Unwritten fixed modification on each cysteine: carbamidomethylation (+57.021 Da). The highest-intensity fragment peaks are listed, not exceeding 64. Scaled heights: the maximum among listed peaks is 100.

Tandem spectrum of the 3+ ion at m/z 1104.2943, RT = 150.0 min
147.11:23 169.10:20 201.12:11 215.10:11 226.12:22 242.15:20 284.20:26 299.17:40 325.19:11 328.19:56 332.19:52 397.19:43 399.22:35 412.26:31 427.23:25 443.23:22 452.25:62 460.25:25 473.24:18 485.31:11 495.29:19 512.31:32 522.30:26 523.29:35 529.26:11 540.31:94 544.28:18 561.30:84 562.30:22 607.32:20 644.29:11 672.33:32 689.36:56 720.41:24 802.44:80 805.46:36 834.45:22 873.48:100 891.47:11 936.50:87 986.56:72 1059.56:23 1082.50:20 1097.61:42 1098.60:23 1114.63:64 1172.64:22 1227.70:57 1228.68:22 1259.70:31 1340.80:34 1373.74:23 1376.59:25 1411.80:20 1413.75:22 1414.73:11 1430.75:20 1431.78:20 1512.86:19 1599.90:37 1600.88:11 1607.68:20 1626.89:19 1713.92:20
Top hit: QGLLGAPPAMPLLNGPALSTALLQLALQTQGQK
Reliability: almost certain, 99%
Not ruled out: none
Calculated mass: 3309.8483 Da
Precursor mass error: +3.9 ppm
Intensity explained: 75%
Protein match: Ribonucleoprotein PTB-binding 1 (RAVER1, Q8IY67)
Residues: 359-391
Peaks accounted for:
mz,ion
873.48,y8
540.31,b6
936.50,b10
561.30,y5
802.44,y7
986.56,y9
1114.63,y10
452.25,b5-NH3
1227.70,y11
689.36,y6
332.19,y3
397.19,internal PPAM
1097.61,y10-NH3
299.17,b3
1599.90,y15
805.46,b9
523.29,b6-NH3
1340.80,y12
512.31,a6
672.33,y6-NH3
1259.70,b13
412.26,b4
522.30,b6-H2O
284.20,internal GLL
460.25,y4
147.11,y1
1373.74,b14
1098.60,p-NH3+++
1413.75,b15-NH3
226.12,internal GAP
443.23,y4-NH3
242.15,internal LQ
1411.80,y13
169.10,internal AP
495.29,internal PLLNG
1512.86,y14
544.28,y5-NH3
201.12,internal LS

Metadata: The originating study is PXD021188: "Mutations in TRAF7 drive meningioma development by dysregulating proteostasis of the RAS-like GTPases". Organism(s): Homo sapiens. Protein digestion was performed with trypsin. Analysis was carried out on Q Exactive HF.